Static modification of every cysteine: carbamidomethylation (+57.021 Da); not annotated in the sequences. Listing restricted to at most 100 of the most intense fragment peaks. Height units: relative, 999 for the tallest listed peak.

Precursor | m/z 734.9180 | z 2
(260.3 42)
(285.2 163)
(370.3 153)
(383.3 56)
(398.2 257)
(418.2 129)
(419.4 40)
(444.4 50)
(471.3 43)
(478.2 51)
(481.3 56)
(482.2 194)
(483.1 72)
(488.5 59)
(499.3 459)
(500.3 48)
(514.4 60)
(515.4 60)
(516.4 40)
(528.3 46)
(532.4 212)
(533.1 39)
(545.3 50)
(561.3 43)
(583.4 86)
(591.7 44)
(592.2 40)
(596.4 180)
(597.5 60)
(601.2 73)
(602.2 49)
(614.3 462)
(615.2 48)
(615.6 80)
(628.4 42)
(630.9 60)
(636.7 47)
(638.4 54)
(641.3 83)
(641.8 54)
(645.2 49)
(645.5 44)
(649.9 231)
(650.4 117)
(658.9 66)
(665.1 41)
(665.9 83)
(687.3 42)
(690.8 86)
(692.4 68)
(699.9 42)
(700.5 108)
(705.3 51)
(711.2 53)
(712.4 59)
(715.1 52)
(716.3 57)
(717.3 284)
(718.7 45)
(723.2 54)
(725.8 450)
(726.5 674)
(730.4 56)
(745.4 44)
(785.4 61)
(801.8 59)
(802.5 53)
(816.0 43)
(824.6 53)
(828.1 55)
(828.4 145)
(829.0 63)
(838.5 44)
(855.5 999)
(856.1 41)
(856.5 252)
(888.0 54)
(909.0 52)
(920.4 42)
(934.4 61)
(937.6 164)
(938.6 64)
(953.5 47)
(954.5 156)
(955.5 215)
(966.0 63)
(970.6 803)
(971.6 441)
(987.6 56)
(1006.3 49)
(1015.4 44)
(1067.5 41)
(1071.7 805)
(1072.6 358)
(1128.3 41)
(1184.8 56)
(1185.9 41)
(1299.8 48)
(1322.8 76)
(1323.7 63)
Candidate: AVNLTDPILNSALK 99%
Mods: none
Calculated monoisotopic mass: 1467.8297 Da
Precursor mass error: -5.6 ppm
From protein: Dolichyl-diphosphooligosaccharide--protein glycosyltransferase subunit 1 (AB1Y20_012009, A0AB34IQ38)
Species: Prymnesium parvum
Precursor neutral mass: 1467.821 Da
Peak identities: 260.3 (y2), 285.2 (b3), 370.3 (a4), 398.2 (b4), 418.2 (y4), 419.4 (y4 isotope), 471.3 (a5), 481.3 (b5-H2O), 482.2 (b5-NH3), 483.1 (b5-NH3 isotope), 499.3 (b5), 500.3 (b5 isotope), 514.4 (y5-H2O), 532.4 (y5), 596.4 (b6-H2O), 614.3 (b6), 615.2 (b6 isotope), 628.4 (y6-NH3), 645.5 (y6), 649.9 (y12^2+), 725.8 (precursor-H2O^2+), 824.6 (b8), 838.5 (y8-NH3), 855.5 (y8), 937.6 (b9), 938.6 (b9 isotope), 953.5 (y9-NH3), 970.6 (y9), 971.6 (y9 isotope), 1071.7 (y10), 1072.6 (y10 isotope), 1322.8 (b13), 1323.7 (b13 isotope)

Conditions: Sampled organism(s): Prymnesium parvum. Recorded for this sample: strain: 12B1; material: lyophilized cell pellet; extract: tryptic peptides (urea/SDS lysate). Cleavage enzyme: trypsin. Acquisition details: instrument Orbitrap Fusion, fragmentation CID. MS2 resolution: low (0.5 m/z tolerance).